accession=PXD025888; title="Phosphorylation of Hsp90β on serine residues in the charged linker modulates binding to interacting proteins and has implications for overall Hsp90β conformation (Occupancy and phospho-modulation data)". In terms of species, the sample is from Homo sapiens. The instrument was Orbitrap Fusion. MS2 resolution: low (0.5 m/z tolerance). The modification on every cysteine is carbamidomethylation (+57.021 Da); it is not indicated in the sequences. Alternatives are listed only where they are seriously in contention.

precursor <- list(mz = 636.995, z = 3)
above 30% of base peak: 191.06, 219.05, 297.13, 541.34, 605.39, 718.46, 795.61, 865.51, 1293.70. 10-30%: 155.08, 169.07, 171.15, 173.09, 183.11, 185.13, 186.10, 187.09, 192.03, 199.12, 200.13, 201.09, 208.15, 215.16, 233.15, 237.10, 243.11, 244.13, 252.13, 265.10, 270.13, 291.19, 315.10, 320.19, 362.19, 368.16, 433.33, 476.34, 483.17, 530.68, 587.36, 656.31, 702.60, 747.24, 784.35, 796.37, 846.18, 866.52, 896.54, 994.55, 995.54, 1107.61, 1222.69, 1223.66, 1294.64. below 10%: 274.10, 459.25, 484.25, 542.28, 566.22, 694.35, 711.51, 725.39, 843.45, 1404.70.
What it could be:
* SMTPAQADLEFLENAK[Label:13C(6)15N(2)]K[Label:13C(6)15N(2)], 0.99
Calculated monoisotopic mass: 1907.9634 Da
Intensity explained: 57%
Protein: Protein 4.1 (EPB41, P11171)
Position in protein: 376-392
Stretches of unproven order: S1-M2
Annotated peaks: 155.08 y1; 191.06 a2; 201.09 b2-H2O; 219.05 b2; 291.19 y2; 320.19 b3; 362.19 y3; 433.33 y7++; 459.25 y4-NH3; 476.34 y4; 530.68 y14+++; 587.36 y5-H2O or b11-H2O++; 605.39 y5; 711.51 y12++; 718.46 y6; 747.24 y13++; 784.35 b8-H2O; 795.61 y14++; 846.18 y15++; 865.51 y7; 866.52 y7 13C; 994.55 y8; 995.54 y8 13C; 1107.61 y9; 1222.69 y10; 1223.66 y10 13C; 1293.70 y11; 1294.64 y11 13C; 1404.70 y12-NH3